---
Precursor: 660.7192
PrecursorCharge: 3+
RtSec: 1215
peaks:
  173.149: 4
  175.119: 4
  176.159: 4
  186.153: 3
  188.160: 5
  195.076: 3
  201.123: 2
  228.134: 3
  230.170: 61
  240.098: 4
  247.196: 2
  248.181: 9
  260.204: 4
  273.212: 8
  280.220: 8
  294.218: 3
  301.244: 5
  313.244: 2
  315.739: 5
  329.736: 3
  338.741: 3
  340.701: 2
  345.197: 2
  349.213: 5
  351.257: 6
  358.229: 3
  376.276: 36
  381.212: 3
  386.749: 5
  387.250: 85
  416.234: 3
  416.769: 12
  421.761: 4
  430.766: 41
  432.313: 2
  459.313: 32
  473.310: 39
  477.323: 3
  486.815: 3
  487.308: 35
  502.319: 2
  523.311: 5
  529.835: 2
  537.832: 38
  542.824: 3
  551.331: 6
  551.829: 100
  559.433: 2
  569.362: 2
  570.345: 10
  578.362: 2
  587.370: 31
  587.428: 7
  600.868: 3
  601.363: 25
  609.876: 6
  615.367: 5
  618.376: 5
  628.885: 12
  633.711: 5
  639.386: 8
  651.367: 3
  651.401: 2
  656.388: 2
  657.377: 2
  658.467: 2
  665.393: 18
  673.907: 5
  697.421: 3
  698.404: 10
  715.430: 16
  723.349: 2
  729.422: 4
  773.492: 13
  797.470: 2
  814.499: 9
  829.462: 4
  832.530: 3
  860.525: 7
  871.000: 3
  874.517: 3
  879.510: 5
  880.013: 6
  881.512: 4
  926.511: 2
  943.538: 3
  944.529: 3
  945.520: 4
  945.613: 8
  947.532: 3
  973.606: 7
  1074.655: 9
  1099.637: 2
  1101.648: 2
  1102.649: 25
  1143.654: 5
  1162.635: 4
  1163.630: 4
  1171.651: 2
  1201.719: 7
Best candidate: (tmt)-K(tmt)ADSLEVQQM(ox)K(tmt)
Probability: 99%
Modified residues: a TMT 6/10/11-plex tag on the N-terminus, a TMT 6/10/11-plex tag on K1, oxidation on M10 and a TMT 6/10/11-plex tag on K11
Calculated monoisotopic mass: 1979.1330 Da
Matched intensity: 65%
From protein: Merlin (Nf2, Q63648)
Interpreted peaks: {"y(1)": 376.276, "y(2)": 523.311, "y(3)": 651.367, "b(1)": 587.428, "b(1)^2+": 294.218, "b(2)": 658.467, "b(2)^2+": 329.736, "b(3)": 773.492, "b(3)^2+": 387.250, "b(4)": 860.525, "b(4)^2+": 430.766, "b(5)": 973.606, "b(5)^2+": 487.308, "b(6)": 1102.649, "b(6)^2+": 551.829, "b(7)": 1201.719, "b(7)^2+": 601.363, "b(8)^2+": 665.393, "b(9)^2+": 729.422, "y(2)-CH4SO": 459.313, "y(3)-CH4SO": 587.370, "y(4)-CH4SO": 715.430, "y(5)-CH4SO": 814.499, "y(6)-CH4SO": 943.538, "y(8)-CH4SO": 1143.654, "b(4)-H2O^2+": 421.761, "b(6)-H2O^2+": 542.824, "b(8)-H2O^2+": 656.388, "a(1)": 559.433, "a(4)": 832.530, "a(5)": 945.613, "a(6)": 1074.655, "precursor-CH4SO^3+": 639.386, "internal SL": 201.123, "internal VQ": 228.134, "whole tag": 230.170}

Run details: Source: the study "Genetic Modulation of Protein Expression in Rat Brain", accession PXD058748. Organism(s): Rattus norvegicus. Conditions of this sample: material: whole brain. Proteins were proteolysed with trypsin. Spectra were recorded on Orbitrap Fusion using HCD fragmentation.